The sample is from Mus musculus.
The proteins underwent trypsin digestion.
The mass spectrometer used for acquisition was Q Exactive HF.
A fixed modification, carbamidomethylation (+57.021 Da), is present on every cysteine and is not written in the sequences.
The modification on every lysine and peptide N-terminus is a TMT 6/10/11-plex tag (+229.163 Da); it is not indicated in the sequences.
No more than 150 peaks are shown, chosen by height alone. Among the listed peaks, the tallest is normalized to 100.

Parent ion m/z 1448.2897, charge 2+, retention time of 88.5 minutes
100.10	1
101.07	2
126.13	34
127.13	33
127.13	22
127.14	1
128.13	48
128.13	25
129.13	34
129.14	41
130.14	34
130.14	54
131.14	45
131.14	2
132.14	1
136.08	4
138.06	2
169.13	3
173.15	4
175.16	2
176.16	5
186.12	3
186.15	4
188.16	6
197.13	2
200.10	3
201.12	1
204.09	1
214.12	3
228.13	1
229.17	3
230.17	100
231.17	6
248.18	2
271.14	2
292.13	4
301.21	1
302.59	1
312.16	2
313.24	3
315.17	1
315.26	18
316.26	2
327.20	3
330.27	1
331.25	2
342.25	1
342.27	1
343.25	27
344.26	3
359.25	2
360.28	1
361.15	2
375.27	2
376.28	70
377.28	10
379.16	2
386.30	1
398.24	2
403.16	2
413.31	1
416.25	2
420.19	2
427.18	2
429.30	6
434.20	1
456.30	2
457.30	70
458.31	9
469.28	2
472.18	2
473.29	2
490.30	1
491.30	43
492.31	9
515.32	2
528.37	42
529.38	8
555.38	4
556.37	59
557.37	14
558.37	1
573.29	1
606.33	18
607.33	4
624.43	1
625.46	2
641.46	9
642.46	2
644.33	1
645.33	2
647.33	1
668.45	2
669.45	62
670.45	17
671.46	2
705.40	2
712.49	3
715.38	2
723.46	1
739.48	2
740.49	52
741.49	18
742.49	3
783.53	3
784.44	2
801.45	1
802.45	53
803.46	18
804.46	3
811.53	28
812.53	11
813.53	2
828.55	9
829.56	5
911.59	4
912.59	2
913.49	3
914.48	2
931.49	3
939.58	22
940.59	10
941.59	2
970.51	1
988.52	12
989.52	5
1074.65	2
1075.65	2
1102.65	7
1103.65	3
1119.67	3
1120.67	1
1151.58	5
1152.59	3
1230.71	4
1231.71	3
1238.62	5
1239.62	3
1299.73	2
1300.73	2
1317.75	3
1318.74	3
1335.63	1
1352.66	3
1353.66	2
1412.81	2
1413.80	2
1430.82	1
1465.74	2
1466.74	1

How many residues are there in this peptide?
Residues: 22.

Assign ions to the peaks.
101.07 = Q immonium | 126.13 = reporter ion | 127.13 = reporter ion | 127.13 = reporter ion | 127.14 = reporter ion | 128.13 = reporter ion | 128.13 = reporter ion | 129.13 = reporter ion | 129.14 = reporter ion | 130.14 = reporter ion | 130.14 = reporter ion | 131.14 = reporter ion | 131.14 = reporter ion | 132.14 = reporter ion isotope | 136.08 = Y immonium | 169.13 = internal-PV-CO | 186.12 = internal-NV-CO | 197.13 = internal-PV | 200.10 = internal-AQ | 201.12 = internal-SL | 214.12 = internal-NV | 228.13 = internal-LN | 230.17 = tag ion | 231.17 = tag ion isotope | 271.14 = internal-AAQ | 292.13 = internal-QY | 312.16 = internal-PVD | 315.17 = internal-LNS | 315.26 = a1 | 316.26 = a1 isotope | 327.20 = internal-NVL | 343.25 = b1 | 344.26 = b1 isotope | 359.25 = y1-NH3 | 361.15 = internal-YQS-H2O | 376.28 = y1 | 377.28 = y1 isotope | 379.16 = internal-YQS | 398.24 = internal-NVLA | 420.19 = internal-QYQ | 427.18 = internal-PVDD | 429.30 = a2 | 434.20 = internal-AAQY | 457.30 = b2 | 473.29 = y2-H2O | 491.30 = y2 | 492.31 = y2 isotope | 528.37 = a3 | 529.38 = a3 isotope | 556.37 = b3 | 557.37 = b3 isotope | 558.37 = b3 2nd isotope | 606.33 = y3 | 607.33 = y3 isotope | 641.46 = a4 | 642.46 = a4 isotope | 669.45 = b4 | 670.45 = b4 isotope | 671.46 = b4 2nd isotope | 705.40 = y4 | 712.49 = a5 | 723.46 = b5-NH3 | 740.49 = b5 | 741.49 = b5 isotope | 742.49 = b5 2nd isotope | 783.53 = a6 | 784.44 = y5-H2O | 802.45 = y5 | 803.46 = y5 isotope | 804.46 = y5 2nd isotope | 811.53 = b6 | 812.53 = b6 isotope | 813.53 = b6 2nd isotope | 911.59 = a7 | 912.59 = a7 isotope | 913.49 = y6-H2O | 914.48 = y6-H2O isotope | 931.49 = y6 | 939.58 = b7 | 940.59 = b7 isotope | 941.59 = b7 2nd isotope | 970.51 = y7-H2O | 988.52 = y7 | 989.52 = y7 isotope | 1074.65 = a8 | 1075.65 = a8 isotope | 1102.65 = b8 | 1103.65 = b8 isotope | 1151.58 = y8 | 1152.59 = y8 isotope | 1230.71 = b9 | 1231.71 = b9 isotope | 1238.62 = y9 | 1239.62 = y9 isotope | 1299.73 = b10-H2O | 1300.73 = b10-H2O isotope | 1317.75 = b10 | 1318.74 = b10 isotope | 1335.63 = y10-NH3 | 1352.66 = y10 | 1353.66 = y10 isotope | 1412.81 = b11-H2O | 1413.80 = b11-NH3 | 1430.82 = b11 | 1465.74 = y11 | 1466.74 = y11 isotope

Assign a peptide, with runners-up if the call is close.
INVLAAQYQSLLNSYGEPVDDK
Posterior probability: 0.99

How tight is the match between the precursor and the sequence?
m/z calculated: 1448.2788. Resulting error: +7.5 ppm.

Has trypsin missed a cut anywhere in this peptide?
Zero missed sites.